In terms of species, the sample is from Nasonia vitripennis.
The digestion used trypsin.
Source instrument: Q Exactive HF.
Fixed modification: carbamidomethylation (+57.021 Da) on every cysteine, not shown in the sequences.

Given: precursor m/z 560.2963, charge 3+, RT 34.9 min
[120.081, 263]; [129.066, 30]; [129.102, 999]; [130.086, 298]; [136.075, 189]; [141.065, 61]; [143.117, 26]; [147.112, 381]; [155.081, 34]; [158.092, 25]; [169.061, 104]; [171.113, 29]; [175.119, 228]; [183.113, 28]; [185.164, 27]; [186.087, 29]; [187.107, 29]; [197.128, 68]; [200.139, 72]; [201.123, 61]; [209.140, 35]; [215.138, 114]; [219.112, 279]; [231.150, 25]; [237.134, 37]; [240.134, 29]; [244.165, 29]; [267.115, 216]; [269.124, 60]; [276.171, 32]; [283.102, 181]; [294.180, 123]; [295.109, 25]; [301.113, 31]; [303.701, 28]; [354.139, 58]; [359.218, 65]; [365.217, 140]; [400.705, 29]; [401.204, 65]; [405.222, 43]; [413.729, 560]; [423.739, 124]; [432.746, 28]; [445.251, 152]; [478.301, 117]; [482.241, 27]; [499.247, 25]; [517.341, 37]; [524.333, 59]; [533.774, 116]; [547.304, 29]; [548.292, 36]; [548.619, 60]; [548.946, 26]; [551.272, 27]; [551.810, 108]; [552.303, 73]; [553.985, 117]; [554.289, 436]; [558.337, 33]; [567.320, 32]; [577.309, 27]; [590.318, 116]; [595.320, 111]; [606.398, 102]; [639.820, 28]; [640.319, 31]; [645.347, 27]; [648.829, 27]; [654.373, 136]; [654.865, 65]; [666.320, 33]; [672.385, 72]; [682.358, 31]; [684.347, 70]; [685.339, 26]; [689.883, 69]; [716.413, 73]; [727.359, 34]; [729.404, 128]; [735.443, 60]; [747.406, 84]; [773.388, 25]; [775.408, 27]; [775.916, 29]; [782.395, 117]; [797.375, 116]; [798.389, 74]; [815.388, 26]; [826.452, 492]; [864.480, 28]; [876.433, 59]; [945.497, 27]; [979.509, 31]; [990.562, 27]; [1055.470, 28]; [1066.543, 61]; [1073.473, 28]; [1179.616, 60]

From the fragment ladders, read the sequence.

Precursor (3+) at m/z 560.2963: neutral mass 1677.867 Da.

For the y series, read from the C-terminus and start from water plus a proton (19.018):
y1 147.112: +128.094 = K
y2 294.180: +147.068 = F
y3 365.217: +71.037 = A
y4 478.301: +113.084 = L/I
y5 606.398: +128.097 = K
y6 735.443: +129.045 = E
y7 864.480: +129.037 = E
y8 979.509: +115.029 = D
y9 1066.543: +87.034 = S
y10 1179.616: +113.073 = L/I
Gap from the last y ion to MH+: 499.26 = an open gap

Here is the b series, read from the N-terminus and starting from a proton (1.007):
b? 301.113: +300.106 = a gap that fits H + Y, or N + W (order open)
b? 815.388: +514.275 = an open gap
b? 1073.473: +258.085 = possibly E + E

Across the two ladders, b 301.113 to the complement of y 1179.616: 199.15 = an open gap

These steps get as far as (300.106 Da)(199.15 Da)LSDEEKLAFK, leaving the gaps open. Each L may be isoleucine.

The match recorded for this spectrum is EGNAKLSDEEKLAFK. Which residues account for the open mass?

The gap of 300.106 is EGN, calculated 300.107.
The gap of 199.15 is AK, calculated 199.132.
Whole peptide: calculated 1677.857 Da, measured 1677.867.

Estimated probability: 0.90
Fragment ions: immonium F = 120.081, y1-H2O = 129.102, y1-NH3 = 130.086, y1 = 147.112, b2-H2O = 169.061, y3^2+ = 183.113, y2-H2O = 276.171, b3-H2O = 283.102, y2 = 294.180, b3 = 301.113, y5^2+ = 303.701, b4-H2O = 354.139, y6-H2O^2+ = 359.218, y3 = 365.217, y7-H2O^2+ = 423.739, y7^2+ = 432.746, y4 = 478.301, b5-H2O = 482.241, y9^2+ = 533.774, precursor-H2O^3+ = 554.289, y10^2+ = 590.318, b6-H2O = 595.320, y5 = 606.398, y11-H2O^2+ = 645.347, b12-H2O^2+ = 648.829, y11^2+ = 654.373, b7-H2O = 682.358, b13-H2O^2+ = 684.347, y12^2+ = 689.883, y6 = 735.443, y14^2+ = 775.408, y14^2+ 13C = 775.916, b8-H2O = 797.375, b8 = 815.388, y7 = 864.480, y8 = 979.509, b10-H2O = 1055.470, y9 = 1066.543, b10 = 1073.473, y10 = 1179.616